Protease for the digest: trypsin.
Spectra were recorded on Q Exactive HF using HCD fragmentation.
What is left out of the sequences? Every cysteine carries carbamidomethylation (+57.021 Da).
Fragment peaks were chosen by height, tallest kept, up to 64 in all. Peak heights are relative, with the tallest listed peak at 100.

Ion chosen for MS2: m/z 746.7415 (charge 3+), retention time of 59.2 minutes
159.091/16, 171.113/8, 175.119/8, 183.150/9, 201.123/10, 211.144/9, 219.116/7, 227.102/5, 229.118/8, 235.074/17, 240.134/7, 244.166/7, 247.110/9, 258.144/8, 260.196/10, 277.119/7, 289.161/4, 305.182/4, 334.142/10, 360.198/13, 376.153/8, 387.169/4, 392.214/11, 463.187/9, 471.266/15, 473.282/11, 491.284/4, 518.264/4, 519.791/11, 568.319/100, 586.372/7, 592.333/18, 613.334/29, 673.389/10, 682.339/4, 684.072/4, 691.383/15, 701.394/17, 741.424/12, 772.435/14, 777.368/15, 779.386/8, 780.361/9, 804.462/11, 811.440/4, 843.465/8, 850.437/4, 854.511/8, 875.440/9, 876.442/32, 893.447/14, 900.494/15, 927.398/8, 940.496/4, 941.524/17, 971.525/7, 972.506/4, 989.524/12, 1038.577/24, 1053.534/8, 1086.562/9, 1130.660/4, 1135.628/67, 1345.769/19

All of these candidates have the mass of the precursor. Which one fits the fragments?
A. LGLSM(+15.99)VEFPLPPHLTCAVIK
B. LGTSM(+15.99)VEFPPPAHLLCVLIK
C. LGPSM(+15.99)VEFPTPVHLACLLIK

Answer: A
Ion matches (b and y): 15 for A, 3 for B and 2 for C.

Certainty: 95%
Annotation: 171.113: b2+, 183.150: internal PL-CO, 201.123: internal LS, 211.144: internal PL, 219.116: internal M(+15.99)V-CO, 229.118: internal VE, 235.074: internal SM(+15.99), 240.134: internal GLS-H2O, 247.110: internal M(+15.99)V, 258.144: internal GLS, 260.196: y2+, 277.119: internal EF, 334.142: internal SM(+15.99)V, 376.153: internal M(+15.99)VE, 463.187: internal SM(+15.99)VE, 471.266: y8++, 518.264: b5+, 519.791: y9++, 568.319: y10++, 673.389: y12++, 691.383: y6+, 804.462: y7+, 811.440: y14++, 875.440: b8-H2O+, 893.447: b8+, 941.524: y8+, 1038.577: y9+, 1135.628: y10+, 1345.769: y12+